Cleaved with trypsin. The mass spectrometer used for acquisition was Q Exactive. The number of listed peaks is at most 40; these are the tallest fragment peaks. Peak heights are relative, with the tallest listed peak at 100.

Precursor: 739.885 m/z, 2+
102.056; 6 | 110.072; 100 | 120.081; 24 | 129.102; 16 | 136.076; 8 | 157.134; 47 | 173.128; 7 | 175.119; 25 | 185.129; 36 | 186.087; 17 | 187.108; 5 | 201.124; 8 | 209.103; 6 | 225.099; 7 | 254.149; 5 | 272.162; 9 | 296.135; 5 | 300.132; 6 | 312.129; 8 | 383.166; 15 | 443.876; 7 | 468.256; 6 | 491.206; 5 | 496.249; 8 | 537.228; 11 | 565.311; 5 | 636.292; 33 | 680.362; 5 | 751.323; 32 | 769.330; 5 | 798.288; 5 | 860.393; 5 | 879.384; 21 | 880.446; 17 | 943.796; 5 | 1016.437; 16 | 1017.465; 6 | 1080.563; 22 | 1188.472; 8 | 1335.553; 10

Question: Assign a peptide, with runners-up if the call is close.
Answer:
1) ANNVTVSIDLNYR | 99%

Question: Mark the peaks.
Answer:
immonium Y 136.076
y1 175.119
b2 186.087
b3 300.132
y4 565.311
y7 880.446
y9 1080.563
Likely interfering peptide: ALSSHALSIFGDHQDVMAC(cam)R, charge 3, m/z 739.02; its peaks: b2 185.129, b3 272.162, b5 496.249, y4 537.228, y5 636.292, y6 751.323, y7 879.384, y8 1016.437, y11 1335.553